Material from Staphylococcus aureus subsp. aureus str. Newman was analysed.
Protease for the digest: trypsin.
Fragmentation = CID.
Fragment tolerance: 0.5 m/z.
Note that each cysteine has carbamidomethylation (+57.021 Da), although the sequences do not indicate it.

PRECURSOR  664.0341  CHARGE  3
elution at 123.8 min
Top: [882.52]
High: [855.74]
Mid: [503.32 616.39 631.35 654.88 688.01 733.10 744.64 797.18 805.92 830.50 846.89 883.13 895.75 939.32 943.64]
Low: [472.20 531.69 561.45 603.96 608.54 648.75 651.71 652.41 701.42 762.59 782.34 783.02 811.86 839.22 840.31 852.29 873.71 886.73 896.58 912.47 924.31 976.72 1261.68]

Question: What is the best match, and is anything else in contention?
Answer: ILADLEESKFDILSQLR
Assignment confidence: 99%
Runners-up: n/a

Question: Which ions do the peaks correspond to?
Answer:
  882.52 y15^2
  503.32 y4
  616.39 y5
  846.89 y14^2
  688.01 b12^2
  939.32 y16^2
  744.64 b13^2
  631.35 b11^2
  733.10 y12^2
  852.29 b15^2
  603.96 y10^2
  1261.68 b11

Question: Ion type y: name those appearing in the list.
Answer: y4, y5, y10, y12, y14, y15 and y16.

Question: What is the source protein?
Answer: Cyclic-di-AMP phosphodiesterase (NWMN_0013, A0A0H3K601), residues 233 to 249.

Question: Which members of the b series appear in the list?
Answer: b11, b12, b13 and b15.

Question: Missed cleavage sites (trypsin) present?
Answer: Missed cleavages: 1; C-terminal to K9.